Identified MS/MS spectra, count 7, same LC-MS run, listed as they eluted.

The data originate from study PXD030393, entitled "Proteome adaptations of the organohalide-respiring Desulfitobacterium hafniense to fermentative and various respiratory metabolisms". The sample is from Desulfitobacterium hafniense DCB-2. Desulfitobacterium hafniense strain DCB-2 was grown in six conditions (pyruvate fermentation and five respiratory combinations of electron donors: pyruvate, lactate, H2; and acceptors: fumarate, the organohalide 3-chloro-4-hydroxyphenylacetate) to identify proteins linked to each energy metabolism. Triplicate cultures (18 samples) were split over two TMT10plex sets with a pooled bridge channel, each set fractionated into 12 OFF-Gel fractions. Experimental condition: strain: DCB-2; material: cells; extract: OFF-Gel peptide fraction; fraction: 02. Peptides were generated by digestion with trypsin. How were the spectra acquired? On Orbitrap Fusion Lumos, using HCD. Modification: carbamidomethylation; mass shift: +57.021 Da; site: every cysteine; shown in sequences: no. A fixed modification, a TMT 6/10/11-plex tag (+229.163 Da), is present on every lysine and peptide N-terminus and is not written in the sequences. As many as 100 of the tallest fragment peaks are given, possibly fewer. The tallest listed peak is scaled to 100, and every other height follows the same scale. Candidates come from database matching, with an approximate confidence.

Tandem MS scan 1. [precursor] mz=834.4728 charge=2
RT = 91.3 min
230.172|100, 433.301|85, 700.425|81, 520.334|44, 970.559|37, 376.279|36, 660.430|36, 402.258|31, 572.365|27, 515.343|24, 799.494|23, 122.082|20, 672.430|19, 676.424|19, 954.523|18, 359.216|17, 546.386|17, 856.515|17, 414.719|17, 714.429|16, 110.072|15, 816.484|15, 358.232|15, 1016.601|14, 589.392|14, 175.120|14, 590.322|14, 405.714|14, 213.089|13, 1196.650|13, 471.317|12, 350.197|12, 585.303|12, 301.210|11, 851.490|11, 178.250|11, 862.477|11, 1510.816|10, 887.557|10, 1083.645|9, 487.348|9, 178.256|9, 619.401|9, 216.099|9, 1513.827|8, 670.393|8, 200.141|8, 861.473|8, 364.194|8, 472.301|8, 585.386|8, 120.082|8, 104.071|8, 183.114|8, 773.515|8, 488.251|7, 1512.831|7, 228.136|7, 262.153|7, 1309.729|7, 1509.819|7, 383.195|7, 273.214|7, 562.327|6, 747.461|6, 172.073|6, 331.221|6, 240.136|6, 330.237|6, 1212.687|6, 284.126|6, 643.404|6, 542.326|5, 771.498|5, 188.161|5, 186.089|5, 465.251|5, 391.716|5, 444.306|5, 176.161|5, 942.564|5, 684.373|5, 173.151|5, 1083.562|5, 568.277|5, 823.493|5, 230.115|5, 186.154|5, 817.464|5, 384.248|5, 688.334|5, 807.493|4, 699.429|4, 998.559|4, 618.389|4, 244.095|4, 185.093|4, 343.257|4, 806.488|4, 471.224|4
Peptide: EILEHFPGEVIR
Certainty: 90%
Order not fixed by the main ion series: P7-I11
Matched peaks: 110.072 [immonium H] | 120.082 [immonium F] | 175.120 [y1] | 230.172 [cleaved tag] | 331.221 [a1] | 359.216 [b1] | 444.306 [a2] | 472.301 [b2] | 585.386 [b3] | 590.322 [y10-NH3²⁺] | 670.393 [y6] | 714.429 [b4] | 817.464 [y7] | 823.493 [a5] | 851.490 [b5] | 954.523 [y8] | 970.559 [a6] | 998.559 [b6] | 1083.562 [y9] | 1196.650 [y10] | 1309.729 [y11]

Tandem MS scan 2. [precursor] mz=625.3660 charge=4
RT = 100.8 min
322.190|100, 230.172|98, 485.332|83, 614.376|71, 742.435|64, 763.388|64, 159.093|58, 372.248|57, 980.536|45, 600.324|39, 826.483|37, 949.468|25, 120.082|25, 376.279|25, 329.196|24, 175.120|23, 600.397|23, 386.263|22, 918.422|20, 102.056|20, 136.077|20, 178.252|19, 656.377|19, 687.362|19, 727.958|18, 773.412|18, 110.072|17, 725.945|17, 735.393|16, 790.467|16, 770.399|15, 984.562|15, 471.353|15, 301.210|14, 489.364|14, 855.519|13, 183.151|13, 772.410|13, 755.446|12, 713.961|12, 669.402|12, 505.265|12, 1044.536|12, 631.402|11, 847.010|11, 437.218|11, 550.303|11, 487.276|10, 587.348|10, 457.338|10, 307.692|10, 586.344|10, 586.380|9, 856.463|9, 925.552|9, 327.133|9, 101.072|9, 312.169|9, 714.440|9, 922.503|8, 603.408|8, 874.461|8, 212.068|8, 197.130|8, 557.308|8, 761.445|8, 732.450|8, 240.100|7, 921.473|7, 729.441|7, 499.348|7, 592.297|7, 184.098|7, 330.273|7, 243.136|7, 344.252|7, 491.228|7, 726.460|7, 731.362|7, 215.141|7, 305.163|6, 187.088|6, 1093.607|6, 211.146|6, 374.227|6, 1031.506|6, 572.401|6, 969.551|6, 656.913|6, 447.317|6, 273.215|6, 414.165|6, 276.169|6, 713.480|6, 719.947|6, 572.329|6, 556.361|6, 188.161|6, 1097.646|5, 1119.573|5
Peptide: AALEQLELKPIM(ox)HLDFR
Certainty: 99%
Order not fixed by the main ion series: P10-M12
Matched peaks: 101.072 [immonium Q] | 102.056 [immonium E] | 110.072 [immonium H] | 120.082 [immonium F] | 175.120 [y1] | 230.172 [cleaved tag] | 273.215 [a1] | 301.210 [b1] | 305.163 [y2-NH3] | 322.190 [y2] | 344.252 [a2] | 372.248 [b2] | 437.218 [y3] | 457.338 [a3] | 485.332 [b3] | 550.303 [y4] | 586.344 [y12³⁺] | 586.380 [a4] | 600.397 [int(ELK)] | 614.376 [b4] | 687.362 [y5] | 713.480 [int(LELK)] | 714.440 [a5] | 727.958 [b9²⁺] | 742.435 [b5] | 770.399 [y6-CH4SO] | 855.519 [b6] | 980.536 [y8-CH4SO] | 984.562 [b7] | 1044.536 [y8] | 1097.646 [b8]

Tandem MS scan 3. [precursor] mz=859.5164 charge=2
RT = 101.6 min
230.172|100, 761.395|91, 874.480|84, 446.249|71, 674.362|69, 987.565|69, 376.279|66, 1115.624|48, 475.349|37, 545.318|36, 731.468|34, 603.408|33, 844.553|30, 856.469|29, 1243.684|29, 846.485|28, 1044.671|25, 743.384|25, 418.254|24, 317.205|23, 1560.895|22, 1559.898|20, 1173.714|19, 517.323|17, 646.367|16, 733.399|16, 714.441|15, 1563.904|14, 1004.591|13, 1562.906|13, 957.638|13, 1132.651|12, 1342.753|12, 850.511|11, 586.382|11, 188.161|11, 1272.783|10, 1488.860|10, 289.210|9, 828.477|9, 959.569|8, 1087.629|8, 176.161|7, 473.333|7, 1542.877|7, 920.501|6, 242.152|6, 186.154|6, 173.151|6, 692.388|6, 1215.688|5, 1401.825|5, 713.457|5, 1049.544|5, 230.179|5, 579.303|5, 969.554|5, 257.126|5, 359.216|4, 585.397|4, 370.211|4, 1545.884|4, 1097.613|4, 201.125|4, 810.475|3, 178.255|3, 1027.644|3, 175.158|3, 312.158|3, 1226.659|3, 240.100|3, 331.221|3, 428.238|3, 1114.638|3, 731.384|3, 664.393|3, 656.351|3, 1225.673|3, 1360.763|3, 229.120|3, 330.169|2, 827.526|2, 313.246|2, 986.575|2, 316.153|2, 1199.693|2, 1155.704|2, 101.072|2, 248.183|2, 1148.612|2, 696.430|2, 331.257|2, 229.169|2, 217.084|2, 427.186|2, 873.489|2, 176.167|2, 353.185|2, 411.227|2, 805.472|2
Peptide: SEVESLLQQVK
Certainty: 99%
Order not fixed by the main ion series: none
Matched peaks: 101.072 [immonium Q] | 201.125 [int(SL)] | 217.084 [int(ES)] | 229.120 [int(EV)] | 230.172 [cleaved tag] | 242.152 [int(LQ)] | 257.126 [int(QQ)] | 289.210 [a1] | 312.158 [int(ESL-H2O)] | 316.153 [int(VES)] | 317.205 [b1] | 330.169 [int(ESL)] | 370.211 [int(LQQ)] | 376.279 [y1] | 418.254 [a2] | 428.238 [b2-H2O] | 446.249 [b2] | 475.349 [y2] | 517.323 [a3] | 545.318 [b3] | 585.397 [y3-H2O] | 586.382 [y3-NH3] | 603.408 [y3] | 646.367 [a4] | 656.351 [b4-H2O] | 674.362 [b4] | 713.457 [y4-H2O] | 714.441 [y4-NH3] | 731.468 [y4] | 733.399 [a5] | 743.384 [b5-H2O] | 761.395 [b5] | 827.526 [y5-NH3] | 844.553 [y5] | 846.485 [a6] | 850.511 [prec-H2O²⁺] | 856.469 [b6-H2O] | 874.480 [b6] | 957.638 [y6] | 959.569 [a7] | 969.554 [b7-H2O] | 987.565 [b7] | 1027.644 [y7-NH3] | 1044.671 [y7] | 1087.629 [a8] | 1097.613 [b8-H2O] | 1115.624 [b8] | 1155.704 [y8-H2O] | 1173.714 [y8] | 1215.688 [a9] | 1225.673 [b9-H2O] | 1226.659 [b9-NH3] | 1243.684 [b9] | 1272.783 [y9] | 1342.753 [b10] | 1401.825 [y10]

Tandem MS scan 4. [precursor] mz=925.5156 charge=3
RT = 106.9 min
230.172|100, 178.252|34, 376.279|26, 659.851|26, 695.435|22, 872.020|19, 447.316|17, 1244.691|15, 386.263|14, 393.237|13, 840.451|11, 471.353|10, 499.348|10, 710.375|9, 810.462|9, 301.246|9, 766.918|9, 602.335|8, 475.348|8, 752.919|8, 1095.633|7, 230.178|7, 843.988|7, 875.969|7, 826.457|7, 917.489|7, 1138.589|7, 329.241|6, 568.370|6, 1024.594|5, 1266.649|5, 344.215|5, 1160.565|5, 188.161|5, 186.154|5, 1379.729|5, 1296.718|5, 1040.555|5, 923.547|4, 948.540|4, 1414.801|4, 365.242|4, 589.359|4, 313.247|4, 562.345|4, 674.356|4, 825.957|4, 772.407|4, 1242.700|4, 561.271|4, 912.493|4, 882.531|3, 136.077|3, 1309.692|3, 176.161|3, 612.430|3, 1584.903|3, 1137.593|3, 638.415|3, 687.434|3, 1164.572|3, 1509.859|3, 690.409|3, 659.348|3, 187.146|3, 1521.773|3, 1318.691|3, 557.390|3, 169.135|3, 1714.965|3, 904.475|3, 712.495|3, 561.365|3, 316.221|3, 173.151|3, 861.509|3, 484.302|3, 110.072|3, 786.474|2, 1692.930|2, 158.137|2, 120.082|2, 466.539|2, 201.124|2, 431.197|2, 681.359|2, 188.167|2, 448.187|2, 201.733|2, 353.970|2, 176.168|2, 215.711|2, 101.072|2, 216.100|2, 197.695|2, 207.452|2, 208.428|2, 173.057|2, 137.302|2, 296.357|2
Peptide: NCGLGKDDTLFATIDGYVK
Certainty: 99%
Order not fixed by the main ion series: C2-G3, G5-D7
Matched peaks: 120.082 [immonium F] | 136.077 [immonium Y] | 230.172 [cleaved tag] | 316.221 [a1] | 344.215 [b1] | 376.279 [y1] | 475.348 [y2] | 561.271 [b3] | 602.335 [b7²⁺] | 638.415 [y3] | 659.851 [b8²⁺] | 674.356 [b4] | 695.435 [y4] | 710.375 [b9²⁺] | 766.918 [b10²⁺] | 810.462 [y5] | 840.451 [b11²⁺] | 875.969 [b12²⁺] | 917.489 [b13-H2O²⁺] | 923.547 [y6] | 1024.594 [y7] | 1040.555 [b15²⁺] | 1095.633 [y8] | 1242.700 [y9] | 1318.691 [b8]

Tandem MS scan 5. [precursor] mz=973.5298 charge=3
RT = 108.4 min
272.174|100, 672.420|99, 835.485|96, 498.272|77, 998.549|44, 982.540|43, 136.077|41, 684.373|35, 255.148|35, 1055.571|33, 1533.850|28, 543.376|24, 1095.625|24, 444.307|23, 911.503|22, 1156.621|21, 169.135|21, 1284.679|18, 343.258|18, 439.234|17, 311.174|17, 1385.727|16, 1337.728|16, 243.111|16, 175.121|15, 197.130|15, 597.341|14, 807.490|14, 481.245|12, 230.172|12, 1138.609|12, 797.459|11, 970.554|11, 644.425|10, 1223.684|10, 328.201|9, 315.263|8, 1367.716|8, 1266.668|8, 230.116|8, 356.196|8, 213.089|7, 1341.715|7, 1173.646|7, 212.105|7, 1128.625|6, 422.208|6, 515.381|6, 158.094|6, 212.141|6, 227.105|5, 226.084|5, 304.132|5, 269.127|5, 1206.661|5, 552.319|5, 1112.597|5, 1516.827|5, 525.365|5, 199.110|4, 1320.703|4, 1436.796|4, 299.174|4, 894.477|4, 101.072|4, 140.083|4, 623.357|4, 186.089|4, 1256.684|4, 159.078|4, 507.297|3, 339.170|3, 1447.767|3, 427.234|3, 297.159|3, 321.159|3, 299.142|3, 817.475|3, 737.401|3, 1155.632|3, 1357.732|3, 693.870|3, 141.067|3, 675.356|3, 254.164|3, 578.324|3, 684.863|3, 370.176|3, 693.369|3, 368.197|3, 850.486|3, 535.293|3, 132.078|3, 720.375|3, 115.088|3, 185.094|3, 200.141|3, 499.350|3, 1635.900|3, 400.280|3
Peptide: ITVEYYGTQTPVNQLANISVPEPR
Certainty: 99%
Order not fixed by the main ion series: P21-E22
Matched peaks: 101.072 [immonium Q] | 136.077 [immonium Y] | 141.067 [int(GT-H2O)] | 158.094 [y1-NH3] | 159.078 [int(GT)] | 169.135 [int(PV-CO)] | 175.121 [y1] | 186.089 [int(AN)] | 197.130 [int(PV)] | 199.110 [int(TP)] | 212.105 [int(TQ-H2O)] | 227.105 [int(PE)] | 230.116 [int(TQ)] | 230.172 [cleaved tag] | 243.111 [int(NQ)] | 254.164 [y2-H2O] | 255.148 [y2-NH3] | 272.174 [y2] | 299.174 [y5²⁺] | 311.174 [int(PVN)] | 315.263 [a1] | 343.258 [b1] | 356.196 [int(NQL)] | 427.234 [int(NQLA)] | 439.234 [int(PVNQ)] | 444.307 [b2] | 481.245 [y4-NH3] | 498.272 [y4] | 515.381 [a3] | 525.365 [b3-H2O] | 543.376 [b3] | 552.319 [int(PVNQL)] | 597.341 [y5] | 623.357 [int(PVNQLA)] | 644.425 [a4] | 672.420 [b4] | 684.373 [y6] | 797.459 [y7] | 807.490 [a5] | 817.475 [b5-H2O] | 835.485 [b5] | 894.477 [y8-NH3] | 911.503 [y8] | 970.554 [a6] | 982.540 [y9] | 998.549 [b6] | 1055.571 [b7] | 1095.625 [y10] | 1128.625 [a8] | 1138.609 [b8-H2O] | 1156.621 [b8] | 1206.661 [y11-NH3] | 1223.684 [y11] | 1256.684 [a9] | 1266.668 [b9-H2O] | 1284.679 [b9] | 1320.703 [y12-NH3] | 1337.728 [y12] | 1357.732 [a10] | 1367.716 [b10-H2O] | 1385.727 [b10] | 1436.796 [y13] | 1516.827 [y14-NH3] | 1533.850 [y14]

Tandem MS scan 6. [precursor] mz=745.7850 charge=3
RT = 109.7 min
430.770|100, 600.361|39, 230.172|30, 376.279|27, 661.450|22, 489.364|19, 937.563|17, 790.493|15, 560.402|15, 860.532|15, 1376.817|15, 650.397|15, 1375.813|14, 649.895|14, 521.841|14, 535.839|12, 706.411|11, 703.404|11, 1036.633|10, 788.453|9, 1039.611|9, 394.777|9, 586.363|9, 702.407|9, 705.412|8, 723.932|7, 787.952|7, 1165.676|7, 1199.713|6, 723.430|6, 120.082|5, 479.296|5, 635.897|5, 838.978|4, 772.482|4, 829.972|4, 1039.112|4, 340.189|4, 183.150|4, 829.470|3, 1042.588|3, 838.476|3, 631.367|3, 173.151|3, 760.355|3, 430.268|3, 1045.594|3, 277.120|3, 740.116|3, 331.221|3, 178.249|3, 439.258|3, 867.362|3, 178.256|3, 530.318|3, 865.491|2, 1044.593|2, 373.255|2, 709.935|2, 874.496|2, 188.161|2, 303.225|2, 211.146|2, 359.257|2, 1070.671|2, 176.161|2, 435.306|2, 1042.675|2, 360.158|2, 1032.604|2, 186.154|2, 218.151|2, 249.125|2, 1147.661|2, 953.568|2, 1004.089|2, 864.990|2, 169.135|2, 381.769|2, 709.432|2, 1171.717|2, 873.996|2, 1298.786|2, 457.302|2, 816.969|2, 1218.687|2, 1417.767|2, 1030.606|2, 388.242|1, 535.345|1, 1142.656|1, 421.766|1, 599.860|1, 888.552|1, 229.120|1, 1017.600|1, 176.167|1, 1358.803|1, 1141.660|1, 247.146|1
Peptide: TGKDPIEVFETALK
Certainty: 99%
Order not fixed by the main ion series: none
Matched peaks: 120.082 [immonium F] | 183.150 [int(PI-CO)] | 211.146 [int(PI)] | 229.120 [int(EV)] | 230.172 [cleaved tag] | 247.146 [int(VF)] | 249.125 [int(FE-CO)] | 277.120 [int(FE)] | 303.225 [a1] | 331.221 [b1] | 340.189 [int(PIE)] | 373.255 [b3²⁺] | 376.279 [y1] | 388.242 [b2] | 421.766 [b4-H2O²⁺] | 430.770 [b4²⁺] | 439.258 [int(PIEV)] | 479.296 [b5²⁺] | 489.364 [y2] | 530.318 [int(GKD)] | 535.839 [b6²⁺] | 560.402 [y3] | 600.361 [b7²⁺] | 631.367 [y9-NH3²⁺] | 649.895 [b8²⁺] | 650.397 [b8²⁺ iso1] | 661.450 [y4] | 723.430 [b9²⁺] | 723.932 [b9²⁺ iso1] | 740.116 [prec-NH3³⁺] | 772.482 [y5-H2O] | 787.952 [b10²⁺] | 788.453 [b10²⁺ iso1] | 790.493 [y5] | 829.470 [b11-H2O²⁺] | 829.972 [b11-H2O²⁺ iso1] | 838.476 [b11²⁺] | 838.978 [b11²⁺ iso1] | 860.532 [b4] | 864.990 [b12-H2O²⁺] | 865.491 [b12-H2O²⁺ iso1] | 873.996 [b12²⁺] | 874.496 [b12²⁺ iso1] | 937.563 [y6] | 1036.633 [y7] | 1042.675 [a6] | 1070.671 [b6] | 1147.661 [y8-H2O] | 1165.676 [y8] | 1171.717 [a7] | 1199.713 [b7] | 1298.786 [b8] | 1375.813 [y10] | 1376.817 [y10 iso1]

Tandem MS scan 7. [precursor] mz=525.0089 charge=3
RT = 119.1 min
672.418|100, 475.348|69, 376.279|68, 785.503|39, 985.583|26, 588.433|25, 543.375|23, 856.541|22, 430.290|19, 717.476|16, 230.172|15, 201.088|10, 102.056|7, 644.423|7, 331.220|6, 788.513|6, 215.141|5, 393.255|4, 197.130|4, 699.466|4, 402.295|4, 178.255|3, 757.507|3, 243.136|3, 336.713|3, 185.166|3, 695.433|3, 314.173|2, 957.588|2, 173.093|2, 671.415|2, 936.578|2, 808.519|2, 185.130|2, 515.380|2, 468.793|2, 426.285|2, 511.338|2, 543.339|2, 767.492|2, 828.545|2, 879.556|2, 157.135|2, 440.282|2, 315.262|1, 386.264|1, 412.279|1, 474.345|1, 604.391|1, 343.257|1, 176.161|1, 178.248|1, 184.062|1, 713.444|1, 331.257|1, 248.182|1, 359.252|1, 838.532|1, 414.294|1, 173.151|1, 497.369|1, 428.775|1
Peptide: SLIELADIIK
Certainty: 98%
Order not fixed by the main ion series: S1-L2, D7-I9
Matched peaks: 102.056 [immonium E] | 157.135 [int(LA-CO)] | 185.130 [int(LA)] | 215.141 [int(IE-CO)] | 230.172 [cleaved tag] | 243.136 [int(IE)] | 314.173 [int(ELA)] | 359.252 [y1-NH3] | 376.279 [y1] | 402.295 [a2] | 412.279 [b2-H2O] | 430.290 [b2] | 515.380 [a3] | 543.375 [b3] | 644.423 [a4] | 672.418 [b4] | 699.466 [y4-H2O] | 717.476 [y4] | 757.507 [a5] | 767.492 [b5-H2O] | 785.503 [b5] | 788.513 [y5] | 828.545 [a6] | 838.532 [b6-H2O] | 856.541 [b6]